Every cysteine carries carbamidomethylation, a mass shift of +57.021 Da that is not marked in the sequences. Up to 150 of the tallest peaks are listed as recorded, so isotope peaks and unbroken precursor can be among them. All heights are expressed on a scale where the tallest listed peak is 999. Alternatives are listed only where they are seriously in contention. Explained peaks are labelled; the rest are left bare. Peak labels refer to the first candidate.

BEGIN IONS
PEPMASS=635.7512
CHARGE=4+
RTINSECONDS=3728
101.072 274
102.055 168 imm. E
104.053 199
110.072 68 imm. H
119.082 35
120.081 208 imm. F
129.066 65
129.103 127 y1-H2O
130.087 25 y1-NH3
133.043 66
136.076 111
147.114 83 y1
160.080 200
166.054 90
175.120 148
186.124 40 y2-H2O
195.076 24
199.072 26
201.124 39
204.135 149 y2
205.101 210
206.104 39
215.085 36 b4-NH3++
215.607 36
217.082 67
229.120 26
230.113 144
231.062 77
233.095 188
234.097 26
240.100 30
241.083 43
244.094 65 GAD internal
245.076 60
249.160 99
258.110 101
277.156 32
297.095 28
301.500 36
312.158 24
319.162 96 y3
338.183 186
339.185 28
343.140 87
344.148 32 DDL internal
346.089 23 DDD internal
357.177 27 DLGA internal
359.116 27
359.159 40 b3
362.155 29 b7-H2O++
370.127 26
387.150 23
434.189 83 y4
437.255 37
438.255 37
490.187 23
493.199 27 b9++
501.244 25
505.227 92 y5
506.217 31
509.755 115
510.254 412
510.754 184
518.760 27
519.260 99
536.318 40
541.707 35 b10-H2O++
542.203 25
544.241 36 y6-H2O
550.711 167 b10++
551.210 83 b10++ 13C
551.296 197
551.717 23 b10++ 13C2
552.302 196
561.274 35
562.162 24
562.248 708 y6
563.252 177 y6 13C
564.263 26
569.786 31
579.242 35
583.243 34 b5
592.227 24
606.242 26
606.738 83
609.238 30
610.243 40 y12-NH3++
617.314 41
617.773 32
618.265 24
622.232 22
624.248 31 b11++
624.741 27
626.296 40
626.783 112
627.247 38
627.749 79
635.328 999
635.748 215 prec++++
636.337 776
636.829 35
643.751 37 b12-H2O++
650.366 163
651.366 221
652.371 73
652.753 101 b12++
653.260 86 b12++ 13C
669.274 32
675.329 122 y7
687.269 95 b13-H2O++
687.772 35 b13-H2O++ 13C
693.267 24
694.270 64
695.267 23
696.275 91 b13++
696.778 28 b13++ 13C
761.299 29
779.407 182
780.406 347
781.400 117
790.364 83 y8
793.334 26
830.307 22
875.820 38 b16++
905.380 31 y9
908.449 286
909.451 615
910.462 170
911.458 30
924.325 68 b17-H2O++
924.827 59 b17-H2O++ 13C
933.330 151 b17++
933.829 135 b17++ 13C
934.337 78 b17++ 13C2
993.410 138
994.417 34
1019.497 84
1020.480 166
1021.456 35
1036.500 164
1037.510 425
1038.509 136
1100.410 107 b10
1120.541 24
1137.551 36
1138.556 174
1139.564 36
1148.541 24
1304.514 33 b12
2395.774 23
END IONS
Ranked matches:
1. KDDSHSADEDFGSEDDDLGADDGK, 0.99
Modifications: none
Chemical formula: C100H146N28O50
Monoisotopic mass: 2538.9743 Da
Error: +0.6 ppm
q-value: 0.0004
Observed mass: 2538.976 Da
Probably co-isolated: MTQEEVNVYR (2+), giving y1 175.120, b2 233.095, y2 338.183, y3 437.255, y4 551.296, y5 650.366, y6 779.407, y7 908.449, y9 1137.551

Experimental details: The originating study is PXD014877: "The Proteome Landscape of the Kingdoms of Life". Recorded for this sample: organism: Gallus gallus; fraction: high-pH fraction 7. Digested with trypsin. The fragmentation method was HCD, and the measurements were made on Q Exactive.